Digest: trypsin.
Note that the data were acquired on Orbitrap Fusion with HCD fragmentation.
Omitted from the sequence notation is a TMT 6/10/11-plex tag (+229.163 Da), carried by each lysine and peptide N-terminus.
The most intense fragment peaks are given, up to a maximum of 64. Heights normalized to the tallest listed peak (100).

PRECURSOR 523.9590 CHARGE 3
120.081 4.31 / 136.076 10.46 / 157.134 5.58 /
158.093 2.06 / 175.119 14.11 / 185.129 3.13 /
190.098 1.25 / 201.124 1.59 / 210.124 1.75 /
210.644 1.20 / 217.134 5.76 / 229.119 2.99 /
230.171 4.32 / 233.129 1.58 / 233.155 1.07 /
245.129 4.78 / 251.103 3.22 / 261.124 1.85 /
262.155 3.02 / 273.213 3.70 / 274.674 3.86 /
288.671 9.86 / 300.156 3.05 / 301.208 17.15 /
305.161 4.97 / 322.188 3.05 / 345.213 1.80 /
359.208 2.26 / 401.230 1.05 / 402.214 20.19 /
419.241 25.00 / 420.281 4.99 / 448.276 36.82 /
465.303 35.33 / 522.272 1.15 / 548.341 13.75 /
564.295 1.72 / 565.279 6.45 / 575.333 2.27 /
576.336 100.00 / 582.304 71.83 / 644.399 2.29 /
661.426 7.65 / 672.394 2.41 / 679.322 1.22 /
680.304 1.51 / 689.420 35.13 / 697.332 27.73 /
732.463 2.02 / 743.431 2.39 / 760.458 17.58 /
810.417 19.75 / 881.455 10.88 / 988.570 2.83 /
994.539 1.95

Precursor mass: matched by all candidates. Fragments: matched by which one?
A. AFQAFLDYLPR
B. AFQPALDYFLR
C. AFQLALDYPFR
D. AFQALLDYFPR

The answer is C, AFQLALDYPFR.

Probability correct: 99%
Marked peaks:
m/z 120.081: F immonium
m/z 136.076: Y immonium
m/z 157.134: internal-LA-CO
m/z 158.093: y1-NH3
m/z 175.119: y1
m/z 185.129: internal-LA
m/z 201.124: internal-LD-CO
m/z 210.124: y3^2
m/z 217.134: internal-PF-CO
m/z 229.119: internal-LD
m/z 230.171: cleaved tag
m/z 233.129: internal-YP-CO
m/z 245.129: internal-PF
m/z 261.124: internal-YP
m/z 273.213: a1
m/z 300.156: internal-ALD
m/z 301.208: b1
m/z 305.161: y2-NH3
m/z 322.188: y2
m/z 401.230: y3-H2O
m/z 402.214: y3-NH3
m/z 419.241: y3
m/z 420.281: a2
m/z 448.276: b2
m/z 548.341: a3
m/z 564.295: y4-H2O
m/z 565.279: y4-NH3
m/z 576.336: b3
m/z 582.304: y4
m/z 661.426: a4
m/z 672.394: b4-NH3
m/z 679.322: y5-H2O
m/z 680.304: y5-NH3
m/z 689.420: b4
m/z 697.332: y5
m/z 732.463: a5
m/z 743.431: b5-NH3
m/z 760.458: b5
m/z 810.417: y6
m/z 881.455: y7
m/z 988.570: b7
m/z 994.539: y8